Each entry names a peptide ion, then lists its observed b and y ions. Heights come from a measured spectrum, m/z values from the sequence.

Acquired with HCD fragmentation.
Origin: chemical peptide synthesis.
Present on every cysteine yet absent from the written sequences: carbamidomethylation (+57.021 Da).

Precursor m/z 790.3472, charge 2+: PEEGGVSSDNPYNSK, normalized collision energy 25
147.113(50) <y(1)>,
227.103(630) <b(2)>,
234.145(210) <y(2)>,
348.188(210) <y(3)>,
356.145(460) <b(3)>,
413.167(110) <b(4)>,
470.188(130) <b(5)>,
511.251(40) <y(4)>,
569.257(480) <b(6)>,
608.304(490) <y(5)>,
656.289(140) <b(7)>,
677.299(90) <y(13)^2+>,
722.347(340) <y(6)>,
741.821(80) <y(14)^2+>,
743.321(40) <b(8)>,
837.374(130) <y(7)>,
858.348(230) <b(9)>,
924.406(300) <y(8)>,
972.391(240) <b(10)>,
1011.438(1000) <y(9)>,
1069.443(20) <b(11)>,
1110.506(130) <y(10)>,
1167.528(170) <y(11)>,
1224.549(450) <y(12)>,
1232.507(70) <b(12)>,
1346.550(90) <b(13)>,
1353.592(560) <y(13)>,
1433.582(30) <b(14)>,
1482.634(90) <y(14)>

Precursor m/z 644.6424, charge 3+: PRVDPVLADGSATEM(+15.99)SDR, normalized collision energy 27
175.119(100) <y(1)>,
234.632(20) <b(4)^2+>,
254.161(20) <b(2)>,
283.158(60) <b(5)^2+>,
290.146(30) <y(2)>,
327.132(30) <y(5)^2+>,
332.692(120) <b(6)^2+>,
377.178(80) <y(3)>,
377.655(100) <y(6)^2+>,
389.235(300) <b(7)^2+>,
413.174(50) <y(7)^2+>,
424.753(100) <b(8)^2+>,
456.690(40) <y(8)^2+>,
468.257(200) <b(4)>,
482.267(190) <b(9)^2+>,
485.201(30) <y(9)^2+>,
510.777(130) <b(10)^2+>,
524.213(130) <y(4)>,
542.714(20) <y(10)^2+>,
554.293(60) <b(11)^2+>,
565.309(160) <b(5)>,
578.233(30) <y(11)^2+>,
589.812(20) <b(12)^2+>,
634.775(20) <y(12)^2+>,
640.336(20) <b(13)^2+>,
653.256(230) <y(5)>,
664.378(1000) <b(6)>,
754.304(540) <y(6)>,
777.462(420) <b(7)>,
778.375(20) <b(15)^2+>,
825.341(310) <y(7)>,
848.499(190) <b(8)>,
912.373(150) <y(8)>,
963.526(130) <b(9)>,
969.394(250) <y(9)>,
1020.547(80) <b(10)>,
1084.421(190) <y(10)>,
1107.579(40) <b(11)>,
1155.458(130) <y(11)>,
1178.616(40) <b(12)>,
1268.542(30) <y(12)>

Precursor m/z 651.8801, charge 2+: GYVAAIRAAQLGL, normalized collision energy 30
132.102(130) <y(1)>,
189.123(450) <y(2)>,
221.092(760) <b(2)>,
302.207(230) <y(3)>,
320.160(620) <b(3)>,
391.198(150) <b(4)>,
401.732(30) <b(8)^2+>,
430.266(40) <y(4)>,
462.235(210) <b(5)>,
501.280(130) <b(10)^2+>,
575.319(40) <b(6)>,
623.369(90) <y(12)^2+>,
728.441(330) <y(7)>,
731.420(130) <b(7)>,
802.457(160) <b(8)>,
841.525(450) <y(8)>,
873.494(700) <b(9)>,
912.562(590) <y(9)>,
983.600(1000) <y(10)>,
1001.553(900) <b(10)>,
1082.668(220) <y(11)>,
1114.637(200) <b(11)>,
1171.658(90) <b(12)>

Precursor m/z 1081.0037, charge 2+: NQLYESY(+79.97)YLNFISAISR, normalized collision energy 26
175.119(50) <y(1)>,
243.109(1000) <b(2)>,
262.151(210) <y(2)>,
356.193(670) <b(3)>,
375.235(160) <y(3)>,
446.272(170) <y(4)>,
519.256(280) <b(4)>,
533.304(560) <y(5)>,
646.388(230) <y(6)>,
648.299(70) <b(5)>,
793.457(220) <y(7)>,
907.500(460) <y(8)>,
1020.584(210) <y(9)>,
1183.647(280) <y(10)>,
1426.677(80) <y(11)>,
1513.709(460) <y(12)>,
1515.619(60) <b(11)>,
1642.751(90) <y(13)>,
1805.815(200) <y(14)>

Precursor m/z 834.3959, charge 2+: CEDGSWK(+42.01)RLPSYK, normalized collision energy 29
147.113(290) <y(1)>,
290.081(310) <b(2)>,
310.176(470) <y(2)>,
405.107(280) <b(3)>,
494.261(1000) <y(4)>,
531.227(70) <b(8)^2+>,
549.161(60) <b(5)>,
587.769(80) <b(9)^2+>,
607.345(90) <y(5)>,
632.346(890) <y(10)^2+>,
679.812(190) <b(11)^2+>,
689.859(420) <y(11)^2+>,
763.446(270) <y(6)>,
933.552(200) <y(7)>,
1061.447(240) <b(8)>,
1119.631(220) <y(8)>,
1174.531(560) <b(9)>,
1206.663(70) <y(9)>,
1263.684(200) <y(10)>,
1358.616(210) <b(11)>,
1378.711(180) <y(11)>,
1521.679(110) <b(12)>

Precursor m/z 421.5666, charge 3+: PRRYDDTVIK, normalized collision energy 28
147.113(380) <y(1)>,
260.197(80) <y(2)>,
344.680(190) <b(5)^2+>,
402.193(420) <b(6)^2+>,
452.717(530) <b(7)^2+>,
460.313(30) <y(4)>,
502.251(1000) <b(8)^2+>,
558.793(450) <b(9)^2+>,
575.340(20) <y(5)>,
1003.496(20) <b(8)>

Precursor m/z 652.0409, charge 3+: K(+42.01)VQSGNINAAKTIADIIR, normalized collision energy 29
175.119(40) <y(1)>,
270.181(260) <b(2)>,
288.203(10) <y(2)>,
398.240(70) <b(3)>,
401.287(90) <y(3)>,
465.293(20) <y(8)^2+>,
477.754(10) <b(9)^2+>,
516.314(20) <y(4)>,
587.351(80) <y(5)>,
593.351(60) <y(11)^2+>,
649.893(30) <y(12)^2+>,
700.435(40) <y(6)>,
706.915(40) <y(13)^2+>,
735.425(200) <y(14)^2+>,
769.420(20) <b(7)>,
778.941(470) <y(15)^2+>,
801.483(160) <y(7)>,
833.960(250) <b(16)^2+>,
842.971(1000) <y(16)^2+>,
892.505(200) <y(17)^2+>,
929.578(70) <y(8)>,
1000.615(70) <y(9)>,
1071.652(50) <y(10)>,
1185.695(80) <y(11)>

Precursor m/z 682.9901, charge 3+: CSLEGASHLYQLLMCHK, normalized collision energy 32
147.113(310) <y(1)>,
248.070(1000) <b(2)>,
284.172(460) <y(2)>,
344.667(30) <y(5)^2+>,
361.154(500) <b(3)>,
421.677(180) <b(8)^2+>,
444.202(460) <y(3)>,
478.219(70) <b(9)^2+>,
490.197(140) <b(4)>,
546.770(50) <y(8)^2+>,
559.750(60) <b(10)^2+>,
575.243(510) <y(4)>,
603.312(60) <y(9)^2+>,
623.780(120) <b(11)^2+>,
671.842(300) <y(10)^2+>,
688.327(430) <y(5)>,
715.358(220) <y(11)^2+>,
750.876(80) <y(12)^2+>,
779.387(810) <y(13)^2+>,
801.411(330) <y(6)>,
842.346(50) <b(8)>,
843.908(710) <y(14)^2+>,
900.450(640) <y(15)^2+>,
929.470(230) <y(7)>,
943.966(290) <y(16)^2+>,
1092.533(600) <y(8)>,
1118.494(80) <b(10)>,
1205.617(210) <y(9)>,
1342.676(60) <y(10)>,
1429.708(30) <y(11)>

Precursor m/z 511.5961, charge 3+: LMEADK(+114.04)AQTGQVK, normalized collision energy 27
147.113(260) <y(1)>,
245.132(400) <b(2)>,
246.181(140) <y(2)>,
330.687(40) <y(6)^2+>,
374.174(90) <b(3)>,
374.240(30) <y(3)>,
431.261(330) <y(4)>,
445.212(40) <b(4)>,
487.275(200) <y(8)^2+>,
532.309(590) <y(5)>,
544.788(260) <y(9)^2+>,
560.238(40) <b(5)>,
580.307(400) <y(10)^2+>,
644.828(1000) <y(11)^2+>,
660.367(490) <y(6)>,
710.348(790) <y(12)^2+>,
731.405(570) <y(7)>,
802.376(40) <b(6)>,
873.413(50) <b(7)>,
1088.569(40) <y(9)>,
1159.607(70) <y(10)>

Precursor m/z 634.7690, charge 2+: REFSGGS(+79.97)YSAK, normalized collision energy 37
147.113(1000) <y(1)>,
218.150(560) <y(2)>,
286.151(60) <b(2)>,
305.182(300) <y(3)>,
433.219(70) <b(3)>,
520.251(100) <b(4)>,
577.273(480) <b(5)>,
634.294(280) <b(6)>

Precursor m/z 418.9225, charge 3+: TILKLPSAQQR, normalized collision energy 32
175.119(70) <y(1)>,
215.139(110) <b(2)>,
303.178(60) <y(2)>,
328.223(10) <b(3)>,
343.683(160) <y(6)^2+>,
400.225(40) <y(7)^2+>,
431.236(90) <y(3)>,
464.272(30) <y(8)^2+>,
502.273(110) <y(4)>,
520.814(20) <y(9)^2+>,
569.402(30) <b(5)>,
589.305(150) <y(5)>,
686.358(1000) <y(6)>,
799.442(310) <y(7)>,
927.537(20) <y(8)>